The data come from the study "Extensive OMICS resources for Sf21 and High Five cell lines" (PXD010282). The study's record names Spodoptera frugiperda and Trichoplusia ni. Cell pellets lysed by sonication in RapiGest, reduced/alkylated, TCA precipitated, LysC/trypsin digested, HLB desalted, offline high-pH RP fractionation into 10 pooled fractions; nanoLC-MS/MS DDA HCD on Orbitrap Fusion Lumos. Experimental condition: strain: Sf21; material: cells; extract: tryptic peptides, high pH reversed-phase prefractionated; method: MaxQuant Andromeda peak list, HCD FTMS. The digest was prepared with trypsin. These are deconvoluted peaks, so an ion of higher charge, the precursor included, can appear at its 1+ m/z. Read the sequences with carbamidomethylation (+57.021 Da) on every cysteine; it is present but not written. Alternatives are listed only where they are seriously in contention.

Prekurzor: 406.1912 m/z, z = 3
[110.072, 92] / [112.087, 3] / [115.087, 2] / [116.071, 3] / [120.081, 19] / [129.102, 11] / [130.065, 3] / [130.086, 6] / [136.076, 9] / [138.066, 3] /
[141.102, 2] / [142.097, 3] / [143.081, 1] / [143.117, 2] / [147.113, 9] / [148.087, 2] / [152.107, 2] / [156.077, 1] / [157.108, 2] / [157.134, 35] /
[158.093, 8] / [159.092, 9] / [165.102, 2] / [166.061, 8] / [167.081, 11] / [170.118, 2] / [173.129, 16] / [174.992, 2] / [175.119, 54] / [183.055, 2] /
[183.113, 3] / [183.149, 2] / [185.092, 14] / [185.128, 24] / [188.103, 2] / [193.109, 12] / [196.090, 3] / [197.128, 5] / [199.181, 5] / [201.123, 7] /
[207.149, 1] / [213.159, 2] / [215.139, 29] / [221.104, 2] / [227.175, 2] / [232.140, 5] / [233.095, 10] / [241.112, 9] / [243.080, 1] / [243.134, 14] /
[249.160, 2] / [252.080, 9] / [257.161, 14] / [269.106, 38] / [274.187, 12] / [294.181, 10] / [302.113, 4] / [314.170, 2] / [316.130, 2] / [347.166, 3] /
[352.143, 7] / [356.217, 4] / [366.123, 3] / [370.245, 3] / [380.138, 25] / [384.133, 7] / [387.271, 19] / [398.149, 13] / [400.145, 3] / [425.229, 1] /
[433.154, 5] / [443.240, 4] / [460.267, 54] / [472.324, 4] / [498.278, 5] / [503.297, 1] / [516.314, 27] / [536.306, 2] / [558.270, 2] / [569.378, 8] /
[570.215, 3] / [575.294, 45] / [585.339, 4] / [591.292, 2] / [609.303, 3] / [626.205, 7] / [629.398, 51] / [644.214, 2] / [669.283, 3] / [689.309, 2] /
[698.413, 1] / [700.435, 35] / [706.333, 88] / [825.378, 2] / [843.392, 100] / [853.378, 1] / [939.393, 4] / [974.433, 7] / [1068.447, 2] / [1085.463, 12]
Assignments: {"y1": 175.119, "y2": 274.187, "y3": 460.267, "y4": 575.294, "y5": 706.333, "y6": 843.392, "y7": 974.433, "b2": 243.134, "y1-H2O": 157.108, "y1-NH3": 158.093, "y2-NH3": 257.161, "y3-NH3": 443.240, "y4-NH3": 558.270, "y5-NH3": 689.309, "y6-H2O": 825.378, "y8-H2O": 1085.463, "a2": 215.139, "int MH-CO": 241.112, "int MH": 269.106, "int DW": 302.113, "int EMH-H2O": 380.138, "int HMD": 384.133, "int EMH": 398.149, "int MHM": 400.145, "int MDW": 433.154, "int HMDW": 570.215, "Imm-H": 110.072, "Imm-R-NH3": 112.087, "Imm-W": 159.092}
Best hit: LEMHMDWVR
Assignment confidence: confident
Monoisotopic mass: 1215.5529 Da; Mass error: -0.9 ppm; Backbone bonds with an ion: 7 of 8; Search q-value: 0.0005; Residues the ladder does not order: L1-E2